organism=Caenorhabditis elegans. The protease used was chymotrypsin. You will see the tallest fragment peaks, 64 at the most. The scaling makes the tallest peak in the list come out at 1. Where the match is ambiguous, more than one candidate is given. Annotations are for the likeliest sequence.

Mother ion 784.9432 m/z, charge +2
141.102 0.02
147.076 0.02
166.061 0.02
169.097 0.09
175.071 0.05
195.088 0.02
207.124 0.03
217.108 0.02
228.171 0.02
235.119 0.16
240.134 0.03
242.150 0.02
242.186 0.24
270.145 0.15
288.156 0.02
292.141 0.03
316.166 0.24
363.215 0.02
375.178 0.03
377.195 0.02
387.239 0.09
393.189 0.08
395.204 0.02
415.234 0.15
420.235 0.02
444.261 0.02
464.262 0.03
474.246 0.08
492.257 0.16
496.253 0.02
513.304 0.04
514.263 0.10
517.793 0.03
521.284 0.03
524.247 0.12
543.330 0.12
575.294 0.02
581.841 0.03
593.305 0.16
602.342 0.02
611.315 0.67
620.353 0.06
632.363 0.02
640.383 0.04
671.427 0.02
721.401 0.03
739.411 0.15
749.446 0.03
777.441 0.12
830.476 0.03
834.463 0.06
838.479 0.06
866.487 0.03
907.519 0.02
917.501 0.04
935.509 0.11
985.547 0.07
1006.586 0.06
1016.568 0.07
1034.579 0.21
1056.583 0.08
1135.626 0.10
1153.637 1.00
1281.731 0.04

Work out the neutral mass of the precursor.
1567.872 Da, calculated as (m/z − 1.00728) × 2.

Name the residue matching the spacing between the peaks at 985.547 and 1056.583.
The difference is 71.036, which corresponds to alanine (A), residue mass 71.037.

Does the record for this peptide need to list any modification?
No, there is none to report.

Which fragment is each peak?
514.263 y(5), 611.315 y(6), 739.411 y(7), 838.479 y(8), 985.547 y(9), 1056.583 y(10), 1153.637 y(11), 1281.731 y(12), 175.071 b(2), 288.156 b(3), 513.304 b(5), 830.476 b(8), 496.253 y(5)-H2O, 593.305 y(6)-H2O, 721.401 y(7)-H2O, 1135.626 y(11)-H2O, 632.363 y(12)-H2O(2+), 270.145 b(3)-H2O, 147.076 a(2), 141.102 internal PA-CO, 169.097 internal PA, 195.088 internal HG, 207.124 internal PH-CO, 228.171 internal VK, 235.119 internal PH, 242.186 internal LK, 292.141 internal PHG, 316.166 internal PAF, 363.215 internal KPH, 393.189 internal PHGT, 395.204 internal HGTV, 415.234 internal PAFV, 420.235 internal KPHG, 444.261 internal KPAF, 492.257 internal PHGTV, 543.330 internal PAFVK, 640.383 internal PAFVKP

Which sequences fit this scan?
SSLKPAFVKPHGTVT
Probability correct: 0.99
Also possible: -

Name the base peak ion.
m/z 1153.637: y(11), the last 11 residues (PAFVKPHGTVT), charge 1+.

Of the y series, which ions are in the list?
y5, y6, y7, y8, y9, y10, y11 and y12.